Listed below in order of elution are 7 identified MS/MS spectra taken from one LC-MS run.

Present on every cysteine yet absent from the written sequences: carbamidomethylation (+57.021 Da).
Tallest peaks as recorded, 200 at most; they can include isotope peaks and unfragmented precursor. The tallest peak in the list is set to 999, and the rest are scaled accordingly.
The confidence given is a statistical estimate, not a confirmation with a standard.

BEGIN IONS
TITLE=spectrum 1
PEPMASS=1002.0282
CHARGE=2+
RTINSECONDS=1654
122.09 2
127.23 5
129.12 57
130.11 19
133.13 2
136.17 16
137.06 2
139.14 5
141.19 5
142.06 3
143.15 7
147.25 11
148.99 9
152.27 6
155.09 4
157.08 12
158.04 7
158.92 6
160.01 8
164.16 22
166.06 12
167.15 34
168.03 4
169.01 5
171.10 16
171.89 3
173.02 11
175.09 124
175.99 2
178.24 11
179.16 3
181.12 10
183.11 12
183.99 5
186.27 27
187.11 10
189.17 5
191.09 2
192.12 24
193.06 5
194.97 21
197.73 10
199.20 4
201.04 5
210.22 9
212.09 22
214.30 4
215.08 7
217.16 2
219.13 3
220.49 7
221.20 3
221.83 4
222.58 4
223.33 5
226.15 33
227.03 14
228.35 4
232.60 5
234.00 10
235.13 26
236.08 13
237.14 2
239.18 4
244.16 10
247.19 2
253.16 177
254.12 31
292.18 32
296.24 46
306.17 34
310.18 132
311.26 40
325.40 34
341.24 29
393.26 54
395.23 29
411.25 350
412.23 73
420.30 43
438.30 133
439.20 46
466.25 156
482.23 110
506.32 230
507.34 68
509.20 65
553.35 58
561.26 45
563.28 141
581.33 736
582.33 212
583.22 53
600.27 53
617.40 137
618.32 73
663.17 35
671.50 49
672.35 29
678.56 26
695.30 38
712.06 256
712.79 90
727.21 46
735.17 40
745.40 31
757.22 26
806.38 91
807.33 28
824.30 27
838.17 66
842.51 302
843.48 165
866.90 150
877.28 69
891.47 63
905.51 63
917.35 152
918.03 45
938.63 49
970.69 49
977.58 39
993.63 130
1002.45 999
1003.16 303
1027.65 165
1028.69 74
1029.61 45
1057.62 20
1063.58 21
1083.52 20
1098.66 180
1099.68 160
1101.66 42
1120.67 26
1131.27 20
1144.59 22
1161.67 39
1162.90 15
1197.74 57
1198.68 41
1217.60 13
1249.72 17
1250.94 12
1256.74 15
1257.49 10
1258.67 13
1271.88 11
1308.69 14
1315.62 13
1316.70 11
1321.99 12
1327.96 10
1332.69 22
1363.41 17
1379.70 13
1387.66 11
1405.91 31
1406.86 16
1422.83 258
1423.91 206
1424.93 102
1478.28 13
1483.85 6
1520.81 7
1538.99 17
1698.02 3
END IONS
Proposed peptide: VATGHDPQVAGKPQPTLMR
Confidence: 99%
Ions assigned: 175.09 y1, 306.17 y2, 617.40 y5, 745.40 y6, 842.51 y7, 970.69 y8, 1027.65 y9, 1098.66 y10, 1197.74 y11, 1422.83 y13, 712.06 y13^2, 838.17 y15^2, 866.90 y16^2, 917.35 y17^2, 171.10 b2, 466.25 b5, 581.33 b6, 806.38 b8, 905.51 b9, 1161.67 b12, 600.27 y5-NH3, 563.28 b6-H2O, 1144.59 b12-NH3, 438.30 a5, 553.35 a6, 582.33 b6 M+1, 618.32 y5 M+1, 807.33 b8 M+1, 843.48 y7 M+1, 1028.69 y9 M+1, 1099.68 y10 M+1, 1198.68 y11 M+1, 1423.91 y13 M+1

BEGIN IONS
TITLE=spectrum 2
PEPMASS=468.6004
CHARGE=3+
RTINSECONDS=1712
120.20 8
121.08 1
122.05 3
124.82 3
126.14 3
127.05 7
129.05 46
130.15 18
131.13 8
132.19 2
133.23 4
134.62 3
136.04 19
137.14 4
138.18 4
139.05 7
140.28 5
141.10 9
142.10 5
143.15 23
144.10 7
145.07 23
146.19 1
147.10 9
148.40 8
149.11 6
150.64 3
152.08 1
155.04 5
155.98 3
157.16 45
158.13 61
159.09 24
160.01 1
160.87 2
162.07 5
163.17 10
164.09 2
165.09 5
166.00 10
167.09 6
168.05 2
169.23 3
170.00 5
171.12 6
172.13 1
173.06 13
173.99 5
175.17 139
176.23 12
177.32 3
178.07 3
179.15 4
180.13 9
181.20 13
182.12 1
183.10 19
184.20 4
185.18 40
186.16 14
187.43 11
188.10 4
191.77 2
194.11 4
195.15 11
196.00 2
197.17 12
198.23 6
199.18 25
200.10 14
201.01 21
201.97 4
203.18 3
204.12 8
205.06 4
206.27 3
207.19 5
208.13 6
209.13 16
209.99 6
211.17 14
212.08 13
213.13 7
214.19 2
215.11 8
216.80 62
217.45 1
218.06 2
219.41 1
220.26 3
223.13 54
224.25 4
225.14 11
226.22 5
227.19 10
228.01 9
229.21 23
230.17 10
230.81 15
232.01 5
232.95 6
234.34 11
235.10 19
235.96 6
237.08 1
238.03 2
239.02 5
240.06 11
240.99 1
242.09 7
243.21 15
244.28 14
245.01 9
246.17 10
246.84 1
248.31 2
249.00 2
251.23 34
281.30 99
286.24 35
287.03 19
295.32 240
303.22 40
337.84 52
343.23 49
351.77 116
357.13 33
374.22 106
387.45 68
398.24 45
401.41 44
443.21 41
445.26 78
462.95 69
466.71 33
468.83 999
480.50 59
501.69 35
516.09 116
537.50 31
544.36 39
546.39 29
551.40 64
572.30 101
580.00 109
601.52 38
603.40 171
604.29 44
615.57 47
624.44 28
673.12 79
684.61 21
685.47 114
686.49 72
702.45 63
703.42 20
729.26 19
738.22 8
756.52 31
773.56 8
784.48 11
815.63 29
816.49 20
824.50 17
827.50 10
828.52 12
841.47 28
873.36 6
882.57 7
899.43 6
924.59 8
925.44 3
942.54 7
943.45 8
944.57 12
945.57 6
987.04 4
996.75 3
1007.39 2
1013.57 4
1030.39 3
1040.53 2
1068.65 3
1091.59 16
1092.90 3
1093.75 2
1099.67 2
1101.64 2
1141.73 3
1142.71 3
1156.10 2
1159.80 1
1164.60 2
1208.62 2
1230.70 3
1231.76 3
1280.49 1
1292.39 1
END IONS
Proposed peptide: RRFELVGTAAGAR
Confidence: 99%
Ions assigned: 175.17 y1, 246.17 y2, 303.22 y3, 374.22 y4, 445.26 y5, 223.13 y5^2, 603.40 y7, 815.63 y9, 944.57 y10, 1091.59 y11, 624.44 y12^2, 295.32 b4^2, 401.41 b6^2, 480.50 b8^2, 516.09 b9^2, 551.40 b10^2, 580.00 b11^2, 158.13 y1-NH3, 229.21 y2-NH3, 286.24 y3-NH3, 537.50 y11-H2O^2, 443.21 b3-NH3, 572.30 b4-NH3, 685.47 b5-NH3, 841.47 b7-NH3, 281.30 b7-NH3^3 or b7-H2O^3, 351.77 y8^2 or b5^2, 462.95 p-H2O^3, 120.20 imm(F), 604.29 y7 M+1, 945.57 y10 M+1

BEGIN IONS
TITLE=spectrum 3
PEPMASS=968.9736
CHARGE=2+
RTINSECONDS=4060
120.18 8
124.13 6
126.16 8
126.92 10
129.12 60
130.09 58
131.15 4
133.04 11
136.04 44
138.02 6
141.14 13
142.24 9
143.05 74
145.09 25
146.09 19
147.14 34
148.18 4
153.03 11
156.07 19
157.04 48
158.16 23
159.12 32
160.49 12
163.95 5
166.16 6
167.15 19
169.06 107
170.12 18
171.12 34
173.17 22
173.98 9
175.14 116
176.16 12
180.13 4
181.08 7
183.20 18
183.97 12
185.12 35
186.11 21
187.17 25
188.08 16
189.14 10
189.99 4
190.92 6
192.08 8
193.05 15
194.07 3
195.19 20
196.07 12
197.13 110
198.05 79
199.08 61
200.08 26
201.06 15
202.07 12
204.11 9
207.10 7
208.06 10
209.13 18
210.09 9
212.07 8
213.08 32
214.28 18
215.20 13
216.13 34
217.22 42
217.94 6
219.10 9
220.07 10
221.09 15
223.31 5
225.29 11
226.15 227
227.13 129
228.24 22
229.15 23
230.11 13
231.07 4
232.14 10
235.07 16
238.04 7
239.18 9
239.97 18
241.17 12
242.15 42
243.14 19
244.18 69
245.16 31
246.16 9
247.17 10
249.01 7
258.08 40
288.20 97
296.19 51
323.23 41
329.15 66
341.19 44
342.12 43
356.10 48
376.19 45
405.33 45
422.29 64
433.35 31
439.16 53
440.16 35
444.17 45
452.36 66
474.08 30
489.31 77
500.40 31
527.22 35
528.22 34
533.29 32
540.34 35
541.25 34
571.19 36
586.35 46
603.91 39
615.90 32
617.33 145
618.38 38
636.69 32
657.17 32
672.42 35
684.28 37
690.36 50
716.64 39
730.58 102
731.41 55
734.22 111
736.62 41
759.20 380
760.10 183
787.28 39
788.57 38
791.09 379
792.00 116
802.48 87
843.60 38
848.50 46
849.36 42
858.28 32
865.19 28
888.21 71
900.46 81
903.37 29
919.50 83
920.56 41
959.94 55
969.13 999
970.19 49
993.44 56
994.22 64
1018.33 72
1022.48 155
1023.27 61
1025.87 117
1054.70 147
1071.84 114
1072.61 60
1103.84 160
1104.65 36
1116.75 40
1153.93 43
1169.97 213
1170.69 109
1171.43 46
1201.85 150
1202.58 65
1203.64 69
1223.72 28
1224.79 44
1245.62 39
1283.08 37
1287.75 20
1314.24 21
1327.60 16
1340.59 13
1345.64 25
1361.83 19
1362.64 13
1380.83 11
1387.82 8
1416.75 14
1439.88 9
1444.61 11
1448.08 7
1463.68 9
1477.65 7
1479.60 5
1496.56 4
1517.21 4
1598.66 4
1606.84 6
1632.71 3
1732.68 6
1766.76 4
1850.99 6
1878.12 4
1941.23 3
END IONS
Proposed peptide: AAVDFALERDDYGPELR
Confidence: 99%
Ions assigned: 175.14 y1, 288.20 y2, 571.19 y5, 734.22 y6, 791.09 y13^2, 848.50 y14^2, 143.05 b2, 242.15 b3, 1203.64 b11, 157.04 y1-H2O, 1345.64 y11-NH3, 1416.75 y12-NH3, 329.15 a4, 959.94 p-H2O^2, 136.04 imm(Y)

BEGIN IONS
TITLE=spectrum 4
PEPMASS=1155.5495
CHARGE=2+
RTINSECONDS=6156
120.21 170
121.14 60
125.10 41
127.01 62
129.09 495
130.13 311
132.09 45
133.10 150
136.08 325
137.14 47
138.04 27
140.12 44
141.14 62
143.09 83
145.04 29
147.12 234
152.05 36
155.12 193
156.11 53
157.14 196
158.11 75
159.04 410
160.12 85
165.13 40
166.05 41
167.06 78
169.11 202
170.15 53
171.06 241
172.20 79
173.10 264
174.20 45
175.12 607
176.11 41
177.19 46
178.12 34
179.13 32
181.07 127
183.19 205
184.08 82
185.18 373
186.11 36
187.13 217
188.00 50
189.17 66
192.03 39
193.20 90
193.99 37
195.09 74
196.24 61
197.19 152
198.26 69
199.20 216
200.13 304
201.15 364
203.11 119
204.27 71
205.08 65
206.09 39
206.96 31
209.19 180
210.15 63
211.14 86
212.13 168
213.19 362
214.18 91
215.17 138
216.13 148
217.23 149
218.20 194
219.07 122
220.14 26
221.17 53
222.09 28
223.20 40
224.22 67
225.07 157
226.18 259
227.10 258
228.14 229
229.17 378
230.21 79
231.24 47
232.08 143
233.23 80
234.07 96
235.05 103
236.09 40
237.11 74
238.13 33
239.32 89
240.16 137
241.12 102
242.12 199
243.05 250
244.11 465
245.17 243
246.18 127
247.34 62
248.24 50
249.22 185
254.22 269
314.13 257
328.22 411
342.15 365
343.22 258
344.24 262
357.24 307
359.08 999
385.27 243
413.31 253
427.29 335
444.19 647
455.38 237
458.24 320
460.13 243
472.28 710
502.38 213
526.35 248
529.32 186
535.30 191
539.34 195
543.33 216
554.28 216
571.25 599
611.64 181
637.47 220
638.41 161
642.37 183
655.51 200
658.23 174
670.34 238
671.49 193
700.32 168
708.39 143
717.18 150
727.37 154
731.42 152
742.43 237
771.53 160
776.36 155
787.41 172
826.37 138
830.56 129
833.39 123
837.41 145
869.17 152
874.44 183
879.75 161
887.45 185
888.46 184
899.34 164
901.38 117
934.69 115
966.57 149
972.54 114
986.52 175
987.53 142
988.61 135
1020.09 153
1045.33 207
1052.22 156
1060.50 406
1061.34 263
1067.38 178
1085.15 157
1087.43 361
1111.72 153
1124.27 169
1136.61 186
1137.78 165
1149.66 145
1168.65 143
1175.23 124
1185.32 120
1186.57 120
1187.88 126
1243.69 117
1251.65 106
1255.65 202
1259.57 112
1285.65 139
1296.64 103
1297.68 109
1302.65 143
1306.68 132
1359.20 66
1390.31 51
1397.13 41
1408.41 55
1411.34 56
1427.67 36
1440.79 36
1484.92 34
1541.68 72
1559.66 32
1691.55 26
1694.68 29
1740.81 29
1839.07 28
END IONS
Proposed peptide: DQDIVVVGGGDSAMEEATFLTR
Confidence: 99%
Ions assigned: 175.12 y1, 637.47 y5, 708.39 y6, 837.41 y7, 966.57 y8, 1168.65 y10, 1255.65 y11, 1427.67 y13, 1541.68 y15, 771.53 y15^2, 244.11 b2, 359.08 b3, 472.28 b4, 571.25 b5, 670.34 b6, 826.37 b8, 157.14 y1-H2O, 226.18 b2-H2O, 342.15 b3-NH3, 554.28 b5-NH3, 216.13 a2, 444.19 a4, 543.33 a5, 642.37 a6, 120.21 imm(F)

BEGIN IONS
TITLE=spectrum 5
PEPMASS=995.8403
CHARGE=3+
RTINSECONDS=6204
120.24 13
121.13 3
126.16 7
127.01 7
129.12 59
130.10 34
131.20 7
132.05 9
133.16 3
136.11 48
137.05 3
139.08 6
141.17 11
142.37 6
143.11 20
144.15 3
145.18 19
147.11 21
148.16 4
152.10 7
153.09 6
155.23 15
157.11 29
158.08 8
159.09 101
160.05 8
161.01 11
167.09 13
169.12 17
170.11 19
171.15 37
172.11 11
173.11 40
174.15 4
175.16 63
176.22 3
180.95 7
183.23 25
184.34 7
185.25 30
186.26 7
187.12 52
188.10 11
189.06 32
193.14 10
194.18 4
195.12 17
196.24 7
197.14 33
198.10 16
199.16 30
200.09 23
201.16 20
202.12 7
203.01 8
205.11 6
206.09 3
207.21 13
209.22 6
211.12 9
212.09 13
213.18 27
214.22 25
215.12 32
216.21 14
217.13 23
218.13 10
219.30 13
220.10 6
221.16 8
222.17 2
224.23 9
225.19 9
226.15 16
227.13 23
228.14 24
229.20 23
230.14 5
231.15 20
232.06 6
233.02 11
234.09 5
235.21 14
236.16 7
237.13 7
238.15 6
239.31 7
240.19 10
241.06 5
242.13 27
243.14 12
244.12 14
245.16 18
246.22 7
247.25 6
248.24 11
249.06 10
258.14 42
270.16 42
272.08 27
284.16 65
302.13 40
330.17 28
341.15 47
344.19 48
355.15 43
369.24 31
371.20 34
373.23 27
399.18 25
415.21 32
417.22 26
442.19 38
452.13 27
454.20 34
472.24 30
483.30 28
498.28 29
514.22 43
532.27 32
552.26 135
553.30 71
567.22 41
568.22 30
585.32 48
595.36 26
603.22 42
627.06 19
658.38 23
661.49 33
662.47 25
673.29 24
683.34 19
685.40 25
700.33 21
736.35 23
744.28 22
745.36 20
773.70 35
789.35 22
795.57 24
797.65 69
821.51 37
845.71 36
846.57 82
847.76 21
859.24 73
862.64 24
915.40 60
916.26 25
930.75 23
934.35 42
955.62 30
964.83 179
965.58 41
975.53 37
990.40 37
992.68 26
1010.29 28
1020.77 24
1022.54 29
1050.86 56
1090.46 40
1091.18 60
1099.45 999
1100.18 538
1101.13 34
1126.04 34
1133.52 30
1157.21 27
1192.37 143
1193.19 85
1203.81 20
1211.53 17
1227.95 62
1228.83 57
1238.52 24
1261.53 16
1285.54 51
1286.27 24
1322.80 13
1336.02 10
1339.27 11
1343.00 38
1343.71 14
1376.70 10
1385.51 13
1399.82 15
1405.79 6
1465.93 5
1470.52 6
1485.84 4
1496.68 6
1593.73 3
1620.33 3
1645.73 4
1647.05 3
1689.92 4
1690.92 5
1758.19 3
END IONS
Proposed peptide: STLDDAWPGDVIGLANAQALRPGDTLYR
Confidence: 99%
Ions assigned: 175.16 y1, 552.26 y4, 964.83 y18^2, 1099.45 y21^2, 1192.37 y22^2, 189.06 b2, 302.13 b3, 417.22 b4, 532.27 b5, 603.22 b6, 789.35 b7, 157.11 y1-H2O, 284.16 b3-H2O, 399.18 b4-H2O, 514.22 b5-H2O, 136.11 imm(Y), 159.09 imm(W)

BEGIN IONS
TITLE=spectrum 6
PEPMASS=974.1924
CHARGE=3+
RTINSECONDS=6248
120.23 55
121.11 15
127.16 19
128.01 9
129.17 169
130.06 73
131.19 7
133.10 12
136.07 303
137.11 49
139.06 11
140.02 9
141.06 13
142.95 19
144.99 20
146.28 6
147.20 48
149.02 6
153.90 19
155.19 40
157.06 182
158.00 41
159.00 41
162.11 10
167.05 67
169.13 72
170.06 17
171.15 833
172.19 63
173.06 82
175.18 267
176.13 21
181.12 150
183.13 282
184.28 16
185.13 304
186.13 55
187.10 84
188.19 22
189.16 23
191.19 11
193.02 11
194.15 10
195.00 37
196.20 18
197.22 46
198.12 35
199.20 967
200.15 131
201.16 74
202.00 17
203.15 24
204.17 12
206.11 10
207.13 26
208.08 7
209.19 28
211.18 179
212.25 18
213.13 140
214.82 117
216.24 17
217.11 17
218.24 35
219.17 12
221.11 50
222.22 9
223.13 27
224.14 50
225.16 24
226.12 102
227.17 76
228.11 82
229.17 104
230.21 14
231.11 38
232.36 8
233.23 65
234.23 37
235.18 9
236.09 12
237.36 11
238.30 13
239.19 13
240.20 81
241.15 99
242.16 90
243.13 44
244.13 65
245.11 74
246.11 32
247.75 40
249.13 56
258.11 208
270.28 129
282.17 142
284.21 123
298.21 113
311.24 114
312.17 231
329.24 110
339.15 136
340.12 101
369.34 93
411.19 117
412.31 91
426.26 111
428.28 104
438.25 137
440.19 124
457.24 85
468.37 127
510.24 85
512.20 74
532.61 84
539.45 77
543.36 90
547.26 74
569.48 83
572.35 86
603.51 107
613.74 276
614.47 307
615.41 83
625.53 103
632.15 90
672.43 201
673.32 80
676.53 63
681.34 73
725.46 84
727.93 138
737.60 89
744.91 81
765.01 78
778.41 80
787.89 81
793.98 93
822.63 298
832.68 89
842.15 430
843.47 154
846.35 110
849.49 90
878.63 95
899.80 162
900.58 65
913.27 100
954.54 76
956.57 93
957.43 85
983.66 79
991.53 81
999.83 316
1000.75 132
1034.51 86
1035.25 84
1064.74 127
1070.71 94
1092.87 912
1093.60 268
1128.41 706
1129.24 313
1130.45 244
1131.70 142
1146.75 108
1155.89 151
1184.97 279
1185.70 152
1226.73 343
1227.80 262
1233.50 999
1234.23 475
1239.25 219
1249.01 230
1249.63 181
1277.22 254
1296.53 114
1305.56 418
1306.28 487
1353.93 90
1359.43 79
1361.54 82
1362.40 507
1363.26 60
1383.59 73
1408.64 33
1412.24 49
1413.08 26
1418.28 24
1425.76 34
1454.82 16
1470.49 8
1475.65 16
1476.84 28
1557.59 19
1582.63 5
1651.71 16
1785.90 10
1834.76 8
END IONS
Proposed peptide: VVLGSPLAGESLDEVIDGTPAIDEIVRR
Confidence: 99%
Ions assigned: 175.18 y1, 543.36 y4, 672.43 y5, 1226.73 y11, 727.93 y13^2, 842.15 y15^2, 899.80 y16^2, 999.83 y18^2, 1092.87 y20^2, 1128.41 y21^2, 1184.97 y22^2, 1233.50 y23^2, 822.63 y23^3, 1305.56 y25^2, 199.20 b2, 312.17 b3, 369.34 b4, 185.13 b4^2, 737.60 b8, 954.54 y8-NH3, 181.12 b2-H2O, 438.25 b5-H2O, 171.15 a2, 284.21 a3, 673.32 y5 M+1, 1227.80 y11 M+1

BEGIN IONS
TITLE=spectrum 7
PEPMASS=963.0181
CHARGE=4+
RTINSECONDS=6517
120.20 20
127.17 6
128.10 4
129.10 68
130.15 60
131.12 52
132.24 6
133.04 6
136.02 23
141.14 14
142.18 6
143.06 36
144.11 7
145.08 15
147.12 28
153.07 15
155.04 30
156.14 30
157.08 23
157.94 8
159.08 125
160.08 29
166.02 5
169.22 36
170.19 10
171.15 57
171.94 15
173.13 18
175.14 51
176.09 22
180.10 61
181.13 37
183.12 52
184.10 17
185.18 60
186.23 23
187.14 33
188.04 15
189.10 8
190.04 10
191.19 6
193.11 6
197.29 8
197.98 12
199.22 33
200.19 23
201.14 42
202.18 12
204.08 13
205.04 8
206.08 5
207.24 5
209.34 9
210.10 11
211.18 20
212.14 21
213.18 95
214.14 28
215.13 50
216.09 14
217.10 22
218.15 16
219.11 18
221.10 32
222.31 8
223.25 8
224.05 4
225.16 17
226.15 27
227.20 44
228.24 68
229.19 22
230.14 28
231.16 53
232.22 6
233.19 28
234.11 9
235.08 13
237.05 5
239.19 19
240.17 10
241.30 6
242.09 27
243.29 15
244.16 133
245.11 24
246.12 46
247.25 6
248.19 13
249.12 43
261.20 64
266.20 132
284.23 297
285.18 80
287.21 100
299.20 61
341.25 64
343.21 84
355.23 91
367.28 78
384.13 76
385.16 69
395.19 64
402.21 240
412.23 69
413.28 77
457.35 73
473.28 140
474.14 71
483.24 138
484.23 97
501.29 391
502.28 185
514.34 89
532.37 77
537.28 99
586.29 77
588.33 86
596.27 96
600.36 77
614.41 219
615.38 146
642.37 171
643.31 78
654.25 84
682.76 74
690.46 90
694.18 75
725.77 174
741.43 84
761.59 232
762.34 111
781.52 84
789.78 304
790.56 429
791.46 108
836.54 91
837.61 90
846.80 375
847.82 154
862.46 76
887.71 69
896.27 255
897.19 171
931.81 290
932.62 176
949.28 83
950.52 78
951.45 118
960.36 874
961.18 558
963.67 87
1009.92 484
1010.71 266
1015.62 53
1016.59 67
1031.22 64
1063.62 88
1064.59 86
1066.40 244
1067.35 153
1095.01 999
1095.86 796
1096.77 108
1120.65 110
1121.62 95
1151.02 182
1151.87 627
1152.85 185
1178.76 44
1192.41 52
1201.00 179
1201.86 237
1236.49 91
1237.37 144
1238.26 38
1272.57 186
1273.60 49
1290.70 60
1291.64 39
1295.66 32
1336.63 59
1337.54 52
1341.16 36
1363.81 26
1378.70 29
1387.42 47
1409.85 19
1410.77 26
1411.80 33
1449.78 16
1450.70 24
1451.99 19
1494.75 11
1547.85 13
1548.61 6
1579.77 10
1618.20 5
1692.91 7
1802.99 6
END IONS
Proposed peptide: SAQDVIFTSGATEAAVLGLVGAVLGASGRPNVVVGATEHK
Confidence: 99%
Ions assigned: 147.12 y1, 284.23 y2, 413.28 y3, 514.34 y4, 642.37 y6, 741.43 y7, 1363.81 y13, 846.80 y17^2, 896.27 y18^2, 931.81 y19^2, 960.36 y20^2, 1009.92 y21^2, 1066.40 y22^2, 1095.01 y23^2, 1201.00 y25^2, 1236.49 y26^2, 159.08 b2, 287.21 b3, 402.21 b4, 501.29 b5, 614.41 b6, 862.46 b8, 1178.76 b12, 1378.70 b14, 1272.57 b28^2, 266.20 y2-H2O, 483.24 b5-H2O, 1290.70 b13-NH3, 473.28 a5, 761.59 y15^2 or b7, 120.20 imm(F), 643.31 y6 M+1, 1291.64 b13-NH3 M+1

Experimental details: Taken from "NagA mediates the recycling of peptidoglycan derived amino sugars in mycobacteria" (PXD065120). The sample was taken from Mycolicibacterium smegmatis. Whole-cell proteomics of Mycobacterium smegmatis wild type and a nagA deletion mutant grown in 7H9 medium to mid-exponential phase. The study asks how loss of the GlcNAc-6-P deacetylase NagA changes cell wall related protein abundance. Sample conditions: material: whole cells; medium: Middlebrook 7H9; time: mid-exponential phase (OD600 0.8); genotype: wild type. Enzymatic digestion was performed using trypsin. MS/MS acquired on Orbitrap Fusion. Expect fragment mass errors of up to 0.5 m/z.